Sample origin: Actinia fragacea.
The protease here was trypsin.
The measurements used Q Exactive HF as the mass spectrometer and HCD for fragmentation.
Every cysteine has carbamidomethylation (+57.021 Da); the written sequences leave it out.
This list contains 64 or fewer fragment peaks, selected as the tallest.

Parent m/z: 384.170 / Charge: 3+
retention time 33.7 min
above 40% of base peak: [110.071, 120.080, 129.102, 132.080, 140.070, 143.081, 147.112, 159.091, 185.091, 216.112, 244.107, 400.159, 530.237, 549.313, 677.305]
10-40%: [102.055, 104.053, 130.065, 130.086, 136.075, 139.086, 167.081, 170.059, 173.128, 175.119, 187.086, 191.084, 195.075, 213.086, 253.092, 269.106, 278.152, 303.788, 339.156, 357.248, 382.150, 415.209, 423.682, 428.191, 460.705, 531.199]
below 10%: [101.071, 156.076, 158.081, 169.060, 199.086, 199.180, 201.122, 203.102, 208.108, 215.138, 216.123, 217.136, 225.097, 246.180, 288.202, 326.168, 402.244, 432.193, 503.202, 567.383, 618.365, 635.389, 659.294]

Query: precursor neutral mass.
Multiplying (m/z − 1.00728) by 3 gives a neutral mass of 1149.488 Da.

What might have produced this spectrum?
ETGWFDHMK
Chance of being right: 0.99
Lower-ranked matches: none close

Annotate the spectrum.
120.08: imm. F | 677.31: y5 | 159.09: imm. W | 530.24: y4 | 400.16: internal FDH | 129.10: y1-H2O | 147.11: y1 | 110.07: imm. H | 104.05: imm. M | 415.21: y3 | 339.16: y5(2+) | 130.09: y1-NH3 | 213.09: b2-H2O | 278.15: y2 | 102.06: a1 | 460.71: y7(2+) | 423.68: y6-NH3(2+) | 531.20: internal FDHM | 659.29: y5-H2O | 203.10: a2 | 432.19: y6(2+) | 208.11: y3(2+)

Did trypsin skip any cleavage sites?
The peptide contains none.